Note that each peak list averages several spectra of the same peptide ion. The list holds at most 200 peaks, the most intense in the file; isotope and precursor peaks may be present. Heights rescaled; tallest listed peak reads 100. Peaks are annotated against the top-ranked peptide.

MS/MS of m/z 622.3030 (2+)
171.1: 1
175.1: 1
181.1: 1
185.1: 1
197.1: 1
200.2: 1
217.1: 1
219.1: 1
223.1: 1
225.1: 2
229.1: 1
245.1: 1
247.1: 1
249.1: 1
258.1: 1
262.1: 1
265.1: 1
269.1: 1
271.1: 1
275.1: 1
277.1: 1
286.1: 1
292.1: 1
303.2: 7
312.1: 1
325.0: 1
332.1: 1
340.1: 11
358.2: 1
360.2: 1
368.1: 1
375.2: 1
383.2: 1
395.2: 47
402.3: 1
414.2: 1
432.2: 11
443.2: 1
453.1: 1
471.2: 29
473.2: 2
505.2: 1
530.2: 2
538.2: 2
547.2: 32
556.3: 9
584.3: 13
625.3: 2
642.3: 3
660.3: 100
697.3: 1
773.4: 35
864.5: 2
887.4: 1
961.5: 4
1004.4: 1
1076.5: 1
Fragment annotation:
y_2 +QR	303.2
y_3 +E	432.2
y_4 +D	547.2
y_5 +L	660.3
y_6 +I	773.4
b_3 +Q(pyro)LD	340.1
b_4 +M	471.2
b_5 +I	584.3
y_4-NH3	530.2
y_5-H2O	642.3
a_5	556.3
Rank 1: Q(pyro)LDMILDEQR
Confidence in the match: 0.99
Intensity explained: 74%; Bonds covered: 6 of 9; Protein: Protein ERGIC-53 (Lman1, Q62902); Location: 359-368; Taxon: Rattus norvegicus; Order taken from the database: Q1-D3, Q9-R10

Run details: Sample species: Rattus norvegicus. These are CID spectra. Fragment m/z values are accurate only to about 0.5.